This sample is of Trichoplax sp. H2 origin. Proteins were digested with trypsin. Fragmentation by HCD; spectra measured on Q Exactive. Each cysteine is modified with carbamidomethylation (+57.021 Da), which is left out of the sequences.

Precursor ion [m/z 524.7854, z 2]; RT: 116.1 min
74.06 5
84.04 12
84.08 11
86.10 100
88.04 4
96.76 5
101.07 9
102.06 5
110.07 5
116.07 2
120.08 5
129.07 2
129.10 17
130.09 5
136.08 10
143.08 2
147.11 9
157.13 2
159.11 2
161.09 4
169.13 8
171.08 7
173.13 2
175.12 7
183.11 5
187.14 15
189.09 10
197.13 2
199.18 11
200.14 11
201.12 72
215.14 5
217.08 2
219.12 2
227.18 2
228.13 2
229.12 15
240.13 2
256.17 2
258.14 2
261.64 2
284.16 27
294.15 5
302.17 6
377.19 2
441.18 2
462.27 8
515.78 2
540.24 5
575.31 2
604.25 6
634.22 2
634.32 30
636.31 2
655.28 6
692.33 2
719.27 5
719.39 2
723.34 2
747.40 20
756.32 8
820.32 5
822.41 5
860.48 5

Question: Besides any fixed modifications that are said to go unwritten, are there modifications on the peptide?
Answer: No, none to report.

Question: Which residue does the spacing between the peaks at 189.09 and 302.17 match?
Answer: The gap amounts to 113.08; the matching residue is leucine or isoleucine (L/I) at residue mass 113.08.

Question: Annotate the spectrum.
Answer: 175.12 y1, 462.27 y4, 634.32 y6, 747.40 y7, 860.48 y8, 189.09 b2, 302.17 b3, 171.08 b2-H2O, 284.16 b3-H2O, 161.09 a2, 515.78 precursor-H2O 2+, 173.13 internal-SI-CO, 183.11 internal-SI-H2O, 187.14 internal-TI-CO, 197.13 internal-TI-H2O, 199.18 internal-II-CO, 201.12 internal-SI, 215.14 internal-TI, 227.18 internal-II, 74.06 imm T, 86.10 imm L/I, 88.04 imm D

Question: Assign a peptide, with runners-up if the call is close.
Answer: STIIGDSISR (very strong, 99%)
Looks chimeric with: DLTDYM[+15.9949]M[+15.9949]K [z=2] - 147.11 y1, 229.12 b2, 294.15 y2, 441.18 y3, 604.25 y4, 719.27 y5, 820.32 y6